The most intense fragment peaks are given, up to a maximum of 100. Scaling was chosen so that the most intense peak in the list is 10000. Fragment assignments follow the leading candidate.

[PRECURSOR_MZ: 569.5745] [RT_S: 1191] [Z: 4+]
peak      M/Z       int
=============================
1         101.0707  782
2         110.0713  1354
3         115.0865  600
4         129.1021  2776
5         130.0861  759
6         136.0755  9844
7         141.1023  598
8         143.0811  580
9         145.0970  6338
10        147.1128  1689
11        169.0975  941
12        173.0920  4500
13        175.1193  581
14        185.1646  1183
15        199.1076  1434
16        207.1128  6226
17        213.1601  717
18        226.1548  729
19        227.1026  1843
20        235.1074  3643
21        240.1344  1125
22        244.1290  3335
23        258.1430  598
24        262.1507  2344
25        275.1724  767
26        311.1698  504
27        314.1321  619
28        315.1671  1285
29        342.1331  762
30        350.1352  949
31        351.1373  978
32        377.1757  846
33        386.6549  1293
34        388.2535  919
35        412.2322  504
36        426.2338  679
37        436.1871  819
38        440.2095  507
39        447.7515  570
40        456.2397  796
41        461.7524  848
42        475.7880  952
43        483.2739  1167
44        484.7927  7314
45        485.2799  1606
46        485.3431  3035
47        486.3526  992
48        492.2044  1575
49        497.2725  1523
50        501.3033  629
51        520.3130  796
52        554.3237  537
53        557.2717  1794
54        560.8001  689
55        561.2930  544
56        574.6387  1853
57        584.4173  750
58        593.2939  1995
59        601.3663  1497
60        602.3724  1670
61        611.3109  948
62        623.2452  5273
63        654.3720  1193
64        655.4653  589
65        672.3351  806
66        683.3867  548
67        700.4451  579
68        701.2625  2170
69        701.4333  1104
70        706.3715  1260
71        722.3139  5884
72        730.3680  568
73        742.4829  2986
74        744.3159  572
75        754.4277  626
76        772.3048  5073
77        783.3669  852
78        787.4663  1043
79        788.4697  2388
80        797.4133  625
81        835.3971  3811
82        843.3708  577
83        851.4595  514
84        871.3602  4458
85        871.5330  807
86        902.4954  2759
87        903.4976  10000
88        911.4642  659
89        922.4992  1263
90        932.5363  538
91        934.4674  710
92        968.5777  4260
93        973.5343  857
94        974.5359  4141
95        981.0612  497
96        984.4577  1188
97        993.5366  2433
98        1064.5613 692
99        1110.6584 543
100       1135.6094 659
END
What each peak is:
147.1128 y1 +K
485.3431 y4 +PKL
584.4173 y5 +V
742.4829 y7 +SA
871.5330 y8 +E
968.5777 y9 +P
484.7927 y9^2
520.3130 y10^2 +A
1110.6584 y11 +A
932.5363 y19^2
981.0612 y20^2 +P
654.3720 y20^3
173.0920 b2 +TA
244.1290 b3 +A
315.1671 b4 +A
129.1021 y1-H2O
130.0861 y1-NH3
475.7880 y9-H2O^2
145.0970 a2
240.1344 internal AAP
258.1430 internal SAV
311.1698 internal AAAP
314.1321 internal PES
Interpretation: TAAAPAAAEKSPVAAPESAVPKLK
Posterior probability: 99%
Modifications: none
Monoisotopic mass: 2274.2583 Da
Error: +4.6 ppm
Bonds covered: 12 of 23
Taxon: Akkermansia muciniphila
Looks chimeric with: HGSMSGSGAVIVMDDSR [z=3] - y1 175.1193, y2 262.1507, y3 377.1757, y4 492.2044, y5 623.2452, y6 722.3139, b9 772.3048, y7 835.3971, y8 934.4674, b11 984.4577

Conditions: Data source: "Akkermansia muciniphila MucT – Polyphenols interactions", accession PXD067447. Source species: Akkermansia muciniphila ATCC BAA-835. The sample: strain: MucT (ATCC BAA-835); material: cells; medium: basal medium; treatment: vehicle control; time: 12 h. The proteins had been digested by trypsin. Fragmentation: HCD; instrument: Orbitrap Exploris 480.